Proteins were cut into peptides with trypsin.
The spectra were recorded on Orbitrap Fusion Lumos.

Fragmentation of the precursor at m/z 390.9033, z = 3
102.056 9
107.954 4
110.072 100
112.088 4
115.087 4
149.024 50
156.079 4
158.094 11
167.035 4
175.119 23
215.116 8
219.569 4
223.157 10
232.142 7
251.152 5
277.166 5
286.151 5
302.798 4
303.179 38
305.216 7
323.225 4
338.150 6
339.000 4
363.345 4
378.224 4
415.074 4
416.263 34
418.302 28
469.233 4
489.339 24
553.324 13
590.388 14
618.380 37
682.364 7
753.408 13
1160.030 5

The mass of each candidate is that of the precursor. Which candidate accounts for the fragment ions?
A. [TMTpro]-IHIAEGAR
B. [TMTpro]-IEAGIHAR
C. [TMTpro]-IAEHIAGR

Select C ([TMTpro]-IAEHIAGR). Series b and y, matched ions: 4 for A, 6 for B and 12 for C.

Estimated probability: 0.99
What each peak is: 102.056 imm E, 110.072 imm H, 112.088 imm R-NH3, 158.094 y1-NH3, 175.119 y1, 215.116 y2-NH3, 223.157 int. HI-CO, 232.142 y2, 251.152 int. HI, 277.166 y5++, 286.151 y3-NH3, 303.179 y3, 305.216 tag ion, 338.150 int. AEH, 378.224 b4++, 416.263 y4, 418.302 b1, 489.339 b2, 553.324 y5, 590.388 a3, 618.380 b3, 682.364 y6, 753.408 y7